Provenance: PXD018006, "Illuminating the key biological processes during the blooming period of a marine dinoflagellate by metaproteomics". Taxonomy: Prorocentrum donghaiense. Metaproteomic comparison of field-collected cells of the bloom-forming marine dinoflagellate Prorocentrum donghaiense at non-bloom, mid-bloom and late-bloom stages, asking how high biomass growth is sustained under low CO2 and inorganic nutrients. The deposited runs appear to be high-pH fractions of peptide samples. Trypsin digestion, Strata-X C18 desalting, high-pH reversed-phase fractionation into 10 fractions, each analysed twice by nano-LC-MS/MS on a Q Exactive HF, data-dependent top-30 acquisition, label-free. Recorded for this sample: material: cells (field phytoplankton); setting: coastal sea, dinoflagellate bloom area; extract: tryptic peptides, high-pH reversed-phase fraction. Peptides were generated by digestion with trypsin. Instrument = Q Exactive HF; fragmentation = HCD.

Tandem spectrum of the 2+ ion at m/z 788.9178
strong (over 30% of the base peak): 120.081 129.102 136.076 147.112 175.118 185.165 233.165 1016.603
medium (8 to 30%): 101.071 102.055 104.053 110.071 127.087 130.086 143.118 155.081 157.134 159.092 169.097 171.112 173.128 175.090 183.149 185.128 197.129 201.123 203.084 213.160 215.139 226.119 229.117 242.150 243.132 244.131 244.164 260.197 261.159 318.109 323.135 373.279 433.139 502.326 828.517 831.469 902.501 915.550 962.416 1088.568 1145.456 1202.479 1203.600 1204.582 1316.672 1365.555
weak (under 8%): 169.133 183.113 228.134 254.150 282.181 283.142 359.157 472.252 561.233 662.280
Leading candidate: AMDDKTSGGVIELLK
How sure: 99%
Other possibilities: n/a
Monoisotopic mass: 1575.8178 Da | Precursor error: +2.1 ppm | Share of listed intensity explained: 38% | Bonds covered: 11 of 14 | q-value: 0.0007 | Protein: (d)CMP kinase (PCOR1329_LOCUS46017, A0ABN9U8D4) | Precursor neutral mass: 1575.821 Da
Labelled peaks: 102.055 [Imm-E], 104.053 [Imm-M], 129.102 [y_1-H2O], 130.086 [y_1-NH3], 147.112 [y_1], 175.090 [a_2], 203.084 [b_2], 260.197 [y_2], 318.109 [b_3], 359.157 [internal DDK], 373.279 [y_3], 433.139 [b_4], 502.326 [y_4], 561.233 [b_5], 662.280 [b_6], 828.517 [y_8], 915.550 [y_9], 962.416 [b_10], 1016.603 [y_10]